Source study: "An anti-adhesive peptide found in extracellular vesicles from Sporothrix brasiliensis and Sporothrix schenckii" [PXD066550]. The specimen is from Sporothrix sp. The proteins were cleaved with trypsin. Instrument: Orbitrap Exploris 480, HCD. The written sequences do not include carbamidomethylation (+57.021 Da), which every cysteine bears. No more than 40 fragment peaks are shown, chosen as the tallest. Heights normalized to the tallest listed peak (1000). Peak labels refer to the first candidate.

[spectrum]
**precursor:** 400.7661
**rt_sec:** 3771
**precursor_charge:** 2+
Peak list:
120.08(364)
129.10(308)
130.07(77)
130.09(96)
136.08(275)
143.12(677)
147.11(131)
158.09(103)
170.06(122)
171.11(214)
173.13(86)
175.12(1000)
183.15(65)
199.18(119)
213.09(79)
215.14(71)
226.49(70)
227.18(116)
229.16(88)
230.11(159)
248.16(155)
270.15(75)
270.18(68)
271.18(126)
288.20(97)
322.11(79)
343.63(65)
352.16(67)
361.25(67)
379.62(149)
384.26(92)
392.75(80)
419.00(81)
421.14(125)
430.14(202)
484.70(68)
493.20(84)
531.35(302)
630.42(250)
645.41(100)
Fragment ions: {"y1-H2O": 129.10, "y1-NH3": 130.09, "a2": 143.12, "y1": 147.11, "b2": 171.11, "y4-NH3 2+": 229.16, "y2": 248.16, "b3": 270.18, "y3": 361.25, "y5": 531.35, "y6": 630.42}
What it could be: {"GLVGLLTK": 0.98}
Modifications: none
Chemical formula: C37H69N9O10
Calculated mass: 799.5167 Da
Matched intensity: 36%
Bonds covered: 5 of 7